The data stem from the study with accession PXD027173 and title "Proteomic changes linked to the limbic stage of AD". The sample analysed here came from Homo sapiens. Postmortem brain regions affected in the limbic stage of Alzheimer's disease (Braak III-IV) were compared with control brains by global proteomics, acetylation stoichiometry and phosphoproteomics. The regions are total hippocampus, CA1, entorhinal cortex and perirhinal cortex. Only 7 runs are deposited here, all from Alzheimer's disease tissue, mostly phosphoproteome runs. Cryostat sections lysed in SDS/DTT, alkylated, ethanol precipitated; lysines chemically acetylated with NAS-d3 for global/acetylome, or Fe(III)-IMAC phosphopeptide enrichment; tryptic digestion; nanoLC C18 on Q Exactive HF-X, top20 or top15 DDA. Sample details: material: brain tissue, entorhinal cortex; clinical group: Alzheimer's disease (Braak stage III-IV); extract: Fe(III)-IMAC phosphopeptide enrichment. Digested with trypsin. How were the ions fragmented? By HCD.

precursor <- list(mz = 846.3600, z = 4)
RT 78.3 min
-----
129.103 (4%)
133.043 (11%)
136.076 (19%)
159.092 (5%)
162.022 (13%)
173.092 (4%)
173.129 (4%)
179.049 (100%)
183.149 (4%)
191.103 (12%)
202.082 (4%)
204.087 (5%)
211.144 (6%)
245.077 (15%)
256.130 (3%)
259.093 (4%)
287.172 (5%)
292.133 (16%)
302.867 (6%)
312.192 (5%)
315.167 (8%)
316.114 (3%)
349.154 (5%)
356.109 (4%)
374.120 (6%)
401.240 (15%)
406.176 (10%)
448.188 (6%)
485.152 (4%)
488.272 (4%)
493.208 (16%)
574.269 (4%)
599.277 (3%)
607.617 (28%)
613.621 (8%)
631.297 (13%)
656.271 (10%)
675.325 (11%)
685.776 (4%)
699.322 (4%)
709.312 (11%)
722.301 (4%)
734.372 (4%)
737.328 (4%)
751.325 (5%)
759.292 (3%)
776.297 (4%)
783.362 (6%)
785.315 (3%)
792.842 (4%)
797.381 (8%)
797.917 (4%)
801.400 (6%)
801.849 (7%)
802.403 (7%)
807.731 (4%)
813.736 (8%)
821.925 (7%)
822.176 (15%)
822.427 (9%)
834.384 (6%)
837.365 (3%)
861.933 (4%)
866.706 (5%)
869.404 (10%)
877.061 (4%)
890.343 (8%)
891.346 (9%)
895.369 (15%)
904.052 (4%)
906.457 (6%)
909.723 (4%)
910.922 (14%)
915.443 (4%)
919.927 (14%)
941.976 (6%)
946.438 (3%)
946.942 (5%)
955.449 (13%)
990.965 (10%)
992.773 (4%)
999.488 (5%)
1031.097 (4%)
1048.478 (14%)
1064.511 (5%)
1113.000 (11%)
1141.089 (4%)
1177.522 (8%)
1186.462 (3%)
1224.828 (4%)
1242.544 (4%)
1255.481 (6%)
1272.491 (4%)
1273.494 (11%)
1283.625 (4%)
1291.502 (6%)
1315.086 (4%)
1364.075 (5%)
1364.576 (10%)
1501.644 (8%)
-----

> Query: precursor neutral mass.
The calculation (m/z − 1.00728) × 4 returns 3381.411 Da.

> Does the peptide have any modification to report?
Yes: phosphorylation on S3, phosphorylation on T6 and carbamidomethylation on C31.

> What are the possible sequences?
KKS(ph)PAT(ph)PQAKPDGVTATAADEEEDEYSGGLC(cam) [very high, 99%]

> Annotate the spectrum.
179.05 -> y1; 292.13 -> y2; 349.15 -> y3; 406.18 -> y4; 493.21 -> y5; 656.27 -> y6; 785.32 -> y7; 129.10 -> b2^2; 599.28 -> b10^2; 783.36 -> b14^2; 869.40 -> b16^2; 919.93 -> b17^2; 613.62 -> b17^3; 955.45 -> b18^2; 990.97 -> b19^2; 1048.48 -> b20^2; 699.32 -> b20^3; 1113.00 -> b21^2; 1177.52 -> b22^2; 866.71 -> b24^3; 1364.08 -> b25^2; 909.72 -> b25^3; 1031.10 -> b29^3; 204.09 -> b3-NH3^2; 675.33 -> b6-H3PO4; 734.37 -> b14-H3PO4^2; 910.92 -> b17-H2O^2; 906.46 -> b18-H3PO4^2; 946.44 -> b18-H2O^2; 941.98 -> b19-H3PO4^2; 999.49 -> b20-H3PO4^2; 1315.09 -> b25-H3PO4^2; 173.09 -> int TA; 202.08 -> int SGG; 245.08 -> int DE; 259.09 -> int EE; 315.17 -> int ATAA; 316.11 -> int ADE; 356.11 -> int DEE-H2O; 374.12 -> int DEE; 133.04 -> imm. C(cam); 136.08 -> imm. Y; 946.94 -> b18-H2O^2 iso1; 1364.58 -> b25^2 iso1

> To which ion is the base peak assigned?
m/z 179.049 corresponds to y1, i.e. the last residue (C), charge 1+.

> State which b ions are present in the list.
b2, b10, b14, b16, b17, b18, b19, b20, b21, b22, b24, b25 and b29.